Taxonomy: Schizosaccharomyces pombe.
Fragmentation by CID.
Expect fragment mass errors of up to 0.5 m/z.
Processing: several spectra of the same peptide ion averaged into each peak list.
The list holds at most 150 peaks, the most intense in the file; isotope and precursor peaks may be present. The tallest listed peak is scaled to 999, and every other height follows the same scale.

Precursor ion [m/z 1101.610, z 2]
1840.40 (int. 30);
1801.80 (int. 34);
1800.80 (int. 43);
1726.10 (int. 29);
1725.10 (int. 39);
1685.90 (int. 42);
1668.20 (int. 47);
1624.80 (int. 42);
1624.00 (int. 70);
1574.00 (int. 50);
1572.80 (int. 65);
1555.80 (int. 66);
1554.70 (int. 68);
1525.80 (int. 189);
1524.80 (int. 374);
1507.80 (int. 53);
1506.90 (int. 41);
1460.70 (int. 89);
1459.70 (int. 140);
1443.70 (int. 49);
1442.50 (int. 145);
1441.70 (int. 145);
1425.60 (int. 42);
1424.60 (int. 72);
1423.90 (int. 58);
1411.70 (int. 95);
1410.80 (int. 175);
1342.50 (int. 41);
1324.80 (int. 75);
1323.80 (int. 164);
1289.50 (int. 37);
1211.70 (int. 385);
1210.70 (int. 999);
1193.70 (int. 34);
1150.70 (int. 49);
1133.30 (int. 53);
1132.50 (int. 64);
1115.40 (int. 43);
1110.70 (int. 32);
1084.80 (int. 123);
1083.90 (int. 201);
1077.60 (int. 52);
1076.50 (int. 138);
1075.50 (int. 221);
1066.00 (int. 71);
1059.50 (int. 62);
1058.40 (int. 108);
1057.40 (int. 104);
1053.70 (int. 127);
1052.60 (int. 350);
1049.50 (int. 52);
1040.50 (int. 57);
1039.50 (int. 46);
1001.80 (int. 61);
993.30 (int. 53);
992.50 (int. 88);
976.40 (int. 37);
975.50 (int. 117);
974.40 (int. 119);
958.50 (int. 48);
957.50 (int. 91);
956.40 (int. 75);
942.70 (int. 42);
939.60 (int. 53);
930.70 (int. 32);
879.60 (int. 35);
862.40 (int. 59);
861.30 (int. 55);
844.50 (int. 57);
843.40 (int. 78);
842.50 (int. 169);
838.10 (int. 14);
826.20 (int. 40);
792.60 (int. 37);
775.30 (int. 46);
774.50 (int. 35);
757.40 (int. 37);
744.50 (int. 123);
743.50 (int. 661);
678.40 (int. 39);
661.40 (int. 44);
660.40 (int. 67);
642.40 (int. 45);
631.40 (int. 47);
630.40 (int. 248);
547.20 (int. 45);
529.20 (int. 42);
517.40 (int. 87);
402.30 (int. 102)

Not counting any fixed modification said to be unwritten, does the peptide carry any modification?
No, none to report.

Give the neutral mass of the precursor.
2201.205 Da, which is the difference m/z − 1.00728 multiplied by 2.

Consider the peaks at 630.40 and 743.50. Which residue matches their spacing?
The observed gap, 113.10, agrees with the residue mass of leucine or isoleucine (L/I), 113.08.

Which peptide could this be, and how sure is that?
LSYNTVNSITGPLVILDNIR
ID confidence: almost certain, 99%
Close rivals: none in contention

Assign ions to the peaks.
mz,ion
402.30,y3
517.40,y4
630.40,y5
631.40,y5 13C
660.40,b6-H2O
678.40,b6
743.50,y6
744.50,y6 13C
774.50,b7-H2O
775.30,b7-NH3
842.50,y7
843.40,y7 13C
861.30,b8-H2O
862.40,b8-NH3
974.40,b9-H2O
992.50,b9
1052.60,y9
1053.70,y9 13C
1075.50,b10-H2O
1132.50,b11-H2O
1133.30,b11-H2O 13C
1150.70,b11
1193.70,y11-NH3
1210.70,y11
1211.70,y11 13C
1323.80,y12
1324.80,y12 13C
1410.80,y13
1411.70,y13 13C
1441.70,b14-H2O
1442.50,b14-H2O 13C
1459.70,b14
1460.70,b14 13C
1506.90,y14-H2O
1507.80,y14-NH3
1524.80,y14
1525.80,y14 13C
1572.80,b15
1574.00,b15 13C
1624.00,y15
1624.80,y15 13C
1685.90,b16
1725.10,y16
1726.10,y16 13C

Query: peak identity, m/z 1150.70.
That's b11 at m/z 1150.70, in other words the first 11 residues (LSYNTVNSITG), charge 1+.

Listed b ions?
b6, b9, b11, b14, b15 and b16.

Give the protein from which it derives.
V-type proton ATPase subunit B (vma2, P31411), residues 22 to 41.